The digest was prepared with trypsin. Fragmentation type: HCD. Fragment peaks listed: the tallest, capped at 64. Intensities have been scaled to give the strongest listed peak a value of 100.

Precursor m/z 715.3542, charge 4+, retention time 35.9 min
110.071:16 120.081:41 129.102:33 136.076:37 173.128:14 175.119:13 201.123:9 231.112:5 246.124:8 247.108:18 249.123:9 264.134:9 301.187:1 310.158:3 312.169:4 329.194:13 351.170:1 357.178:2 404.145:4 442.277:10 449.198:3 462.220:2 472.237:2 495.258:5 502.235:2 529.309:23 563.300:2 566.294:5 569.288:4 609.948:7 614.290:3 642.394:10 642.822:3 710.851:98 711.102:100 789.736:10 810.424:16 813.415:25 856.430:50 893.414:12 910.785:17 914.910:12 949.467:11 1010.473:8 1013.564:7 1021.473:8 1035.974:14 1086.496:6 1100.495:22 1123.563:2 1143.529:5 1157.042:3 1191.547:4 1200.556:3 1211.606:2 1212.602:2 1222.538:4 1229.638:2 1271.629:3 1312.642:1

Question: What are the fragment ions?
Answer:
y(1) +R: 175.119
y(3) +GP: 329.194
y(4) +L: 442.277
y(5) +S: 529.309
y(6) +L: 642.394
y(9) +LEE: 1013.564
y(11) +TD: 1229.638
y(14)^2 +AYR: 810.424
y(16)^2 +YD: 949.467
y(20)^3: 789.736
y(21)^3 +A: 813.415
y(22)^3 +E: 856.430
y(23)^3 +Y: 910.785
y(3)-17: 312.169
y(11)-17: 1212.602
b(3)-17: 404.145
b(6)-18^2: 351.170
b(8)-18^2: 472.237
b(10)-17: 1222.538
b(15)-17^2: 914.910
b(17)-17^2: 1035.974
b(18)-17^2: 1100.495
b(19)-17^2: 1157.042
b(20)-17^2: 1200.556
a(2): 264.134
parent-18^4: 710.851
parent-17^4: 711.102
LS-28 internal: 173.128
LS internal: 201.123
imm Y: 136.076

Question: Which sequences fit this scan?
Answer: {"QYEAARLEYDAYRTDLEELSLGPR": 0.99}

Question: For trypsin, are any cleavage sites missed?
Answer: The sequence shows 2: after R6 and R13.

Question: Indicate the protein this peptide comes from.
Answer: Arfaptin-2 (ARFIP2, P53365), residues 227 to 250.

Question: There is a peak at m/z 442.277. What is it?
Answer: The ion y(4) accounts for m/z 442.277: the last 4 residues (LGPR), charge 1+.